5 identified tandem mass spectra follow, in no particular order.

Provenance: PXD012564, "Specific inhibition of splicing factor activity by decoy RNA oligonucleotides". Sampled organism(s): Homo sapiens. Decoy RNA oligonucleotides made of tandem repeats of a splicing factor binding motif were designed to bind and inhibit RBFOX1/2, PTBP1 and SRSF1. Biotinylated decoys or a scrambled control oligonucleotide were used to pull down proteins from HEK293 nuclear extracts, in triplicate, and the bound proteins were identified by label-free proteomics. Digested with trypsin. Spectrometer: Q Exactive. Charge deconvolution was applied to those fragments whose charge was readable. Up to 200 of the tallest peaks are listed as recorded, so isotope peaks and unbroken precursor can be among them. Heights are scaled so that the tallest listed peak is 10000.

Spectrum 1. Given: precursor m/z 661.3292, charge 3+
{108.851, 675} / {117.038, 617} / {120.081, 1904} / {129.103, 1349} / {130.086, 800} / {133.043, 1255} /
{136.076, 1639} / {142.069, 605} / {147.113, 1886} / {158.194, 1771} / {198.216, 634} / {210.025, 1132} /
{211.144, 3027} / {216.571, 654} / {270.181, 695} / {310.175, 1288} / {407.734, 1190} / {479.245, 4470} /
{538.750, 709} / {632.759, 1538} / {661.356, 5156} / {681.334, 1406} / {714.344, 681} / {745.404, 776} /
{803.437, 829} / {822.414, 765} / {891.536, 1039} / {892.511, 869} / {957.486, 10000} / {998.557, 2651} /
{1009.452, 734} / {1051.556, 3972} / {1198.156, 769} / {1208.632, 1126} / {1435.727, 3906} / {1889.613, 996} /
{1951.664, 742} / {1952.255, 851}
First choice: LGHELMLC(cam)APDDQELLK (confidence 0.90)
Bond coverage: 4 of 16
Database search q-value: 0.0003
Observed mass: 1980.966 Da
Ion assignments:
* 129.103 = y1-H2O
* 130.086 = y1-NH3
* 133.043 = immonium C(cam)
* 147.113 = y1
* 479.245 = y8^2
* 681.334 = b6
* 745.404 = y6
* 957.486 = y8

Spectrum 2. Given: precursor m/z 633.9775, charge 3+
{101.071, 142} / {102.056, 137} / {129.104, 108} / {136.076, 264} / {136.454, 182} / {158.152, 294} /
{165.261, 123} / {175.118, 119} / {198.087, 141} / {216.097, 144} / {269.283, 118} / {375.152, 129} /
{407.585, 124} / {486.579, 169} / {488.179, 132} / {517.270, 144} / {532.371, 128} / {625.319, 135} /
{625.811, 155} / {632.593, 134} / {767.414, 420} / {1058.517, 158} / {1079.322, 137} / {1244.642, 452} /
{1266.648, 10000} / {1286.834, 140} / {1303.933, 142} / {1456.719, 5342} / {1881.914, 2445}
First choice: QSEVPDSVYQHLVQDR (confidence 0.90)
Bond coverage: 6 of 15
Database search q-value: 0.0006
Observed mass: 1898.911 Da
Ion assignments:
* 101.071 = a1
* 102.056 = immonium E
* 136.076 = immonium Y
* 175.118 = y1
* 198.087 = b2-H2O
* 216.097 = b2
* 517.270 = y4
* 767.414 = y6
* 1244.642 = y10
* 1456.719 = y12

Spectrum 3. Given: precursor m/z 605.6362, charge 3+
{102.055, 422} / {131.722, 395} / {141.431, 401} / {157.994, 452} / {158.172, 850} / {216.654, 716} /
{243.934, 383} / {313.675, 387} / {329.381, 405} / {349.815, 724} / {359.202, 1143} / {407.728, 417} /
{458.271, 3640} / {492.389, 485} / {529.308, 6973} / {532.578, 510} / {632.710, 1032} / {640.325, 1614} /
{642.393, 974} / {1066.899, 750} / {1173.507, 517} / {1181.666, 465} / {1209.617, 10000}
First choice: TPQEAIMDGTEIAVSPR (confidence 0.90)
Bond coverage: 5 of 16
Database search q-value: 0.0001
Observed mass: 1813.887 Da
Ion assignments:
* 102.055 = immonium E
* 359.202 = y3
* 458.271 = y4
* 529.308 = y5
* 640.325 = b6
* 642.393 = y6
* 1173.507 = b11

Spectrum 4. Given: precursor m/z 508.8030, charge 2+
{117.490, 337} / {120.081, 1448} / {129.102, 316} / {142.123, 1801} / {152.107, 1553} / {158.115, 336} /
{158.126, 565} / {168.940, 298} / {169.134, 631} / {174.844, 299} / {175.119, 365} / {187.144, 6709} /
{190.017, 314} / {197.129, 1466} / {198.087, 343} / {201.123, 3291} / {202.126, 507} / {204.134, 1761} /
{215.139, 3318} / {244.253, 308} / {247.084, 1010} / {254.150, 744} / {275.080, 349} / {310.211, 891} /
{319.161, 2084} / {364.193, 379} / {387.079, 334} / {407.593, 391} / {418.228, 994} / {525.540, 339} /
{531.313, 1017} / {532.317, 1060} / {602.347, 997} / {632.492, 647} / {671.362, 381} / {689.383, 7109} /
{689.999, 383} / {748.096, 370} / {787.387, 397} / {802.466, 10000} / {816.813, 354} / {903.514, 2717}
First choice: LTLSALVDGK (confidence 0.99)
Bond coverage: 8 of 9
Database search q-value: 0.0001
Observed mass: 1015.591 Da
Ion assignments:
* 129.102 = y1-H2O
* 187.144 = a2
* 197.129 = b2-H2O
* 201.123 = int(LS)
* 202.126 = int(LS) M+1
* 204.134 = y2
* 215.139 = b2
* 310.211 = b3-H2O
* 319.161 = y3
* 418.228 = y4
* 531.313 = y5
* 602.347 = y6
* 689.383 = y7
* 802.466 = y8
* 903.514 = y9

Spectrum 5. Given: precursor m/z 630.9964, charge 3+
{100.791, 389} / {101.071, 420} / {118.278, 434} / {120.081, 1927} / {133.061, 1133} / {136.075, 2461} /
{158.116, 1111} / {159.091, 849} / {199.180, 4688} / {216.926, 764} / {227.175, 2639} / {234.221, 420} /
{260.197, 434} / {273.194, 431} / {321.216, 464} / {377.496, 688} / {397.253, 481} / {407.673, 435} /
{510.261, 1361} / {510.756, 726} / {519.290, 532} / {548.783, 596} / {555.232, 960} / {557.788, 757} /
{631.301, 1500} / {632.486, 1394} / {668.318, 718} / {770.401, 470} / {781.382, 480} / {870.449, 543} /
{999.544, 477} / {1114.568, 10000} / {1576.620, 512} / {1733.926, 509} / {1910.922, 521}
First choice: LLFTSSQPFTWADHLK (confidence 0.90)
Bond coverage: 5 of 15
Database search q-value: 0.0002
Observed mass: 1889.967 Da
Ion assignments:
* 101.071 = immonium Q
* 120.081 = immonium F
* 159.091 = immonium W
* 199.180 = a2
* 227.175 = b2
* 260.197 = y2
* 397.253 = y3
* 548.783 = y9-H2O^2
* 557.788 = y9^2
* 870.449 = y7
* 1114.568 = y9